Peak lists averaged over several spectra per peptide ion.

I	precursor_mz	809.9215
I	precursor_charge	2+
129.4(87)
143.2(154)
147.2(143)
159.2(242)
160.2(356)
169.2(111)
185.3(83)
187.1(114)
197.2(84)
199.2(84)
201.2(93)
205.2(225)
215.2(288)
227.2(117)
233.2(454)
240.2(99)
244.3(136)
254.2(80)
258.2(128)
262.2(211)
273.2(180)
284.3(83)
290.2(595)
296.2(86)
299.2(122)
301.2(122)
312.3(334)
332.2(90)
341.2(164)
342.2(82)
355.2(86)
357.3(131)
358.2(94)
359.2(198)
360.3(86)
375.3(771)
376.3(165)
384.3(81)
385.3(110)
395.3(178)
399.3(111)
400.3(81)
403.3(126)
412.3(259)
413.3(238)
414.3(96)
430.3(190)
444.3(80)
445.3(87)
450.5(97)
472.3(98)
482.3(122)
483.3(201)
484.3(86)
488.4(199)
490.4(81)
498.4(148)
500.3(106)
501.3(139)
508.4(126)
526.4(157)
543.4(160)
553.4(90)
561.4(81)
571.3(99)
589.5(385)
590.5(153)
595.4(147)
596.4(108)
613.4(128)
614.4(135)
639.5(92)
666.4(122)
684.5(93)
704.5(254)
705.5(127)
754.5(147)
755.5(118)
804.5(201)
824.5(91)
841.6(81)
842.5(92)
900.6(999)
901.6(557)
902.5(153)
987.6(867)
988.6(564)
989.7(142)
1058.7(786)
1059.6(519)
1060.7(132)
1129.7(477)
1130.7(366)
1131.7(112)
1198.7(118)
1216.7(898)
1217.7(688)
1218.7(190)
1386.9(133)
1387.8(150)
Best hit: MTGLSAASPVDTILDK, probability 99%
PTMs: none
Formula: C69H119N17O25S
Share of listed intensity explained: 58%
Bonds covered: 12 of 15
Order taken from the database: M1-T2, P9-V10, L14-D15
Fragment matches: [(147.2, "y1"), (205.2, "a2"), (215.2, "b2-H2O"), (233.2, "b2"), (262.2, "y2 or a3"), (290.2, "b3"), (357.3, "y3-H2O"), (375.3, "y3"), (376.3, "y3 M+1"), (385.3, "b4-H2O"), (403.3, "b4"), (472.3, "b5-H2O"), (488.4, "y4"), (490.4, "b5"), (543.4, "b6-H2O"), (561.4, "b6"), (589.5, "y5"), (590.5, "y5 M+1"), (614.4, "b7-H2O"), (704.5, "y6"), (705.5, "y6 M+1"), (900.6, "y8"), (901.6, "y8 M+1"), (987.6, "y9"), (988.6, "y9 M+1"), (1058.7, "y10"), (1059.6, "y10 M+1"), (1129.7, "y11"), (1130.7, "y11 M+1"), (1198.7, "y12-H2O"), (1216.7, "y12"), (1217.7, "y12 M+1"), (1386.9, "y14")]

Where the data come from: Organism(s): Zea mays. Precursors were fragmented using HCD. Low-resolution MS/MS; allow 0.5 m/z on fragment masses.